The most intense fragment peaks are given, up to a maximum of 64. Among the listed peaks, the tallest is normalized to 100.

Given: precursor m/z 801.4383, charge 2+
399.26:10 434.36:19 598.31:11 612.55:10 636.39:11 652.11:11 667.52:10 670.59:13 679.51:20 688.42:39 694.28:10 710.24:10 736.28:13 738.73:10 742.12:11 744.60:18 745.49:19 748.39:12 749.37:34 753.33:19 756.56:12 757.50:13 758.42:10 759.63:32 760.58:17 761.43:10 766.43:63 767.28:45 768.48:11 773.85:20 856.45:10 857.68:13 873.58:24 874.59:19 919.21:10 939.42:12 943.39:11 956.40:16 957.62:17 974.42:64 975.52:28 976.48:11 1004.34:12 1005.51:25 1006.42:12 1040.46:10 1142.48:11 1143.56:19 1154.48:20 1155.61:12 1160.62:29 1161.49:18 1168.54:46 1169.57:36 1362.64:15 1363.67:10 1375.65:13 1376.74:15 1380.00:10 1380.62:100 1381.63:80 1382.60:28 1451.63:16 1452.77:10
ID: LLNTWTNR[Label:13C(6)]YPDAK[Label:2H(4)] (confident)
Modified residues: a heavy SILAC label on R8 and a SILAC label on K13
Formula: C66[13C]6H106[2H]4N20O21
Calculated mass: 1600.8607 Da
Error: +0.9 ppm
Cleavages seen: 9 of 12
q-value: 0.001
Species: Homo sapiens
Observed mass: 1600.862 Da
Residues whose order the peaks leave open: N3-T4, P10-D11
Assigned peaks:
| m/z | ion |
|---|---|
| 434.36 | y4 |
| 688.42 | y11 2+ |
| 759.63 | y6 |
| 760.58 | y6 isotope |
| 856.45 | y7-NH3 |
| 873.58 | y7 |
| 974.42 | y8 |
| 975.52 | y8 isotope |
| 1005.51 | b8 |
| 1006.42 | b8 isotope |
| 1143.56 | y9-NH3 |
| 1160.62 | y9 |
| 1161.49 | y9 isotope |
| 1168.54 | b9 |
| 1169.57 | b9 isotope |
| 1362.64 | b11-H2O |
| 1375.65 | y11 |
| 1380.62 | b11 |
| 1381.63 | b11 isotope |
| 1451.63 | b12 |
| 1452.77 | b12 isotope |

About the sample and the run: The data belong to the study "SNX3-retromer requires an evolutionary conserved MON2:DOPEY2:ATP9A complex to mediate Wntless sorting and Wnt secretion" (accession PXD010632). The sample was prepared from Homo sapiens. Recorded for this sample: strain: RPE-1; material: cell lysate; extract: GFP nanotrap immunoprecipitation; silac channels: GFP (light), GFP-SNX3 (medium), GFP-SNX12 (heavy). Digested with trypsin. Data were collected with CID fragmentation on LTQ Orbitrap Velos. MS2 resolution: low (0.5 m/z tolerance).